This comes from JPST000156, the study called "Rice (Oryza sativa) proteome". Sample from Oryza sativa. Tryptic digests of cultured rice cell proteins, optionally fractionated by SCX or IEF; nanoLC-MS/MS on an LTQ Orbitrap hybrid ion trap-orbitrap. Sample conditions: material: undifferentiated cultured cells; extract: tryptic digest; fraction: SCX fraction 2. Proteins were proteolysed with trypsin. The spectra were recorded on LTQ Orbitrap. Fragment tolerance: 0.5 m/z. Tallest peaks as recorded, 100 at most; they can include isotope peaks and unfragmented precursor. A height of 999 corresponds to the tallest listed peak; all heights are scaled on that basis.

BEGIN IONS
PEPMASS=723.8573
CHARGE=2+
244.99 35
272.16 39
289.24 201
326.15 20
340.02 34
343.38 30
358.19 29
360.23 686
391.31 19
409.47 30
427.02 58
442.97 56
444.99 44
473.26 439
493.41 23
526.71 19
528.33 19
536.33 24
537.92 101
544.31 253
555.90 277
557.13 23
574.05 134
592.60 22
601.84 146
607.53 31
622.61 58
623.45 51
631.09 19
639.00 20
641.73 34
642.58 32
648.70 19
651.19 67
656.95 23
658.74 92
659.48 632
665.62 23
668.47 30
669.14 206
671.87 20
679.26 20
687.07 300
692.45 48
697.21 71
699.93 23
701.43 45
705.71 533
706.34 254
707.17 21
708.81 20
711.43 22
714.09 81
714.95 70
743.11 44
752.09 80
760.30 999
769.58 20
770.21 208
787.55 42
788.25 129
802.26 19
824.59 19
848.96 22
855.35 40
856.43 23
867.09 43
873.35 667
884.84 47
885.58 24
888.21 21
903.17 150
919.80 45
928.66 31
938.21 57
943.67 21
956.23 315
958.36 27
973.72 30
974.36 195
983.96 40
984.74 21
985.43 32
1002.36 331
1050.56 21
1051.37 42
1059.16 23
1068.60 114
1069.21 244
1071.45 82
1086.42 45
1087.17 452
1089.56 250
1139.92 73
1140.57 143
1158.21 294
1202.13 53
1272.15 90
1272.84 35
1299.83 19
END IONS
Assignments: 289.24 y2 +NR, 360.23 y3 +A, 473.26 y4 +L, 544.31 y5 +A, 760.30 y7 +TD, 873.35 y8 +L, 1002.36 y9 +E, 1089.56 y10 +S, 601.84 y11(2+) +L, 244.99 b2 +ED, 358.19 b3 +L, 444.99 b4 +S, 574.05 b5 +E, 687.07 b6 +L, 788.25 b7 +T, 903.17 b8 +D, 974.36 b9 +A, 1087.17 b10 +L, 1158.21 b11 +A, 855.35 y8-18, 985.43 y9-17, 1071.45 y10-18, 340.02 b3-18, 427.02 b4-18, 669.14 b6-18, 770.21 b7-18, 956.23 b9-18, 1069.21 b10-18, 1140.57 b11-18, 659.48 y6 or y12(2+)
Possible identities:
1) EDLSELTDALANR 99%
Neutral mass: 1445.700 Da